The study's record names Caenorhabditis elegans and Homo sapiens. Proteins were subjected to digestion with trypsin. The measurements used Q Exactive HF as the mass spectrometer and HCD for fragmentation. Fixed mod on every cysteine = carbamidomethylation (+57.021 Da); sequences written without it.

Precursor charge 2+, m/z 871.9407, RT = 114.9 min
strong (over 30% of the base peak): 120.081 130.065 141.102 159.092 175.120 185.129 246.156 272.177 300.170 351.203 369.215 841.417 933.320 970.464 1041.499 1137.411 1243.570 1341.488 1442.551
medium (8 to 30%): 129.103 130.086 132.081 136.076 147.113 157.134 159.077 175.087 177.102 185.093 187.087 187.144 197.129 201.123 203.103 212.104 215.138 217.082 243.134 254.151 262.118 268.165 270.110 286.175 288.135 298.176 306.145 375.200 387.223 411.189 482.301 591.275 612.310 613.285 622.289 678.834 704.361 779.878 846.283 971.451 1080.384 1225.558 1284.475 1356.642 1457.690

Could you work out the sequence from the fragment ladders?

The 2+ precursor ion, m/z 871.9407, has neutral mass 1741.867 Da.

In the y series, reading runs from the C-terminus and begins at water plus a proton (19.018):
y1 175.120: +156.102 = R
y2 246.156: +71.036 = A
y3 375.200: +129.044 = E
y5 591.275: +216.075 = a gap (could be D + T, or E + S, in either order)
y6 704.361: +113.086 = L/I
y7 841.417: +137.056 = H
y8 970.464: +129.047 = E
y9 1041.499: +71.035 = A
y? 1243.570: +202.071 = a gap (could be A + M, or D + S, in either order)
y? 1356.642: +113.072 = L/I
y? 1457.690: +101.048 = T
Between the last y ion and the whole peptide (MH+): 285.18 = an open gap

The b ladder begins at 1.007 (a proton) and is read from the N-terminus:
b2 185.129: +184.122 = a gap (could be A + L/I, in either order)
b3 286.175: +101.046 = T
b4 387.223: +101.048 = T

Putting the steps together: [184.122]TTL[202.071]AEHL[216.075]EAR. This is not a full sequence. L = Leu or Ile.

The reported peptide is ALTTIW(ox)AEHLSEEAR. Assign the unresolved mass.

- AL: calculated 184.121, observed 184.122
- W(ox): calculated 202.074, observed 202.071
- SE: calculated 216.075, observed 216.075
Its calculated mass is 1741.864 Da, and the precursor gives 1741.867.

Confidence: probable, 90%
Explained peaks: a2 = 157.134, imm(W) = 159.092, y1 = 175.120, int TT-18 = 185.093, b2 = 185.129, int LT-28 = 187.144, int LT-18 = 197.129, int LS = 201.123, int TT = 203.103, int LT = 215.138, int SE = 217.082, y2 = 246.156, b3-18 = 268.165, b3 = 286.175, b4-18 = 369.215, y3 = 375.200, b4 = 387.223, b5-18 = 482.301, y5 = 591.275, y10-18^2 = 613.285, y10^2 = 622.289, y11^2 = 678.834, y6 = 704.361, y13^2 = 779.878, y7 = 841.417, y8 = 970.464, y9 = 1041.499, y10-18 = 1225.558, y10 = 1243.570, y11 = 1356.642, y12 = 1457.690